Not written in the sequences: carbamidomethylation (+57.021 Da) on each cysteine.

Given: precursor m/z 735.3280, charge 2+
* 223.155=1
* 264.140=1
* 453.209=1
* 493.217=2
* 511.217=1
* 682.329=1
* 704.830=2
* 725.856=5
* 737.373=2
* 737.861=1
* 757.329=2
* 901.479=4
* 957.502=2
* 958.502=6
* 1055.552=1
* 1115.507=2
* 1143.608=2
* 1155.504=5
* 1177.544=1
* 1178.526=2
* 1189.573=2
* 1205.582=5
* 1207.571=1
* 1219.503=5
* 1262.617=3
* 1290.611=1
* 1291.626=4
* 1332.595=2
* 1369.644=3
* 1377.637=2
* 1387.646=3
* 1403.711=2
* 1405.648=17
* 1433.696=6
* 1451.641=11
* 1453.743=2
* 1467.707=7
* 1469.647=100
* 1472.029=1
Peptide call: HLSDM(ox)LTYGCTR [probable]
Modifications: oxidation on M5; Molecular formula: C60H96N18O21S2; Monoisotopic mass: 1468.6439 Da; Mass error: -1.7 ppm; Intensity explained: 53%; Bonds covered: 5 of 11; Source protein: Elongator complex protein 3 (Elp3, Q9CZX0); Residues: 231-242; Residues the ladder does not order: S3-D4, M5-L6, T7-Y8, G9-R12
Annotated peaks: [(223.155, "a_2"), (453.209, "b_4"), (493.217, "y_4"), (757.329, "y_6"), (1155.504, "y_10-CH4SO"), (1219.503, "y_10"), (1332.595, "y_11"), (1469.647, "precursor")]

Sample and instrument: Biological source: Mus musculus. The study examines the role of Lima1 in mouse embryos and pluripotent stem cells, including its control by the naive pluripotency circuit and its function in membrane blebbing and mitochondrial energetics. This proteomics dataset identifies potential Lima1 interactors by proximity-dependent biotinylation followed by enrichment of biotinylated peptides. Sample conditions: treatment: proximity-dependent biotinylation of Lima1 interactors; extract: anti-biotin antibody enrichment of biotinylated peptides. Cleavage enzyme: trypsin. Acquired on timsTOF Pro. Multiply charged fragments may be listed at their singly charged m/z, since the data were charge-deconvoluted.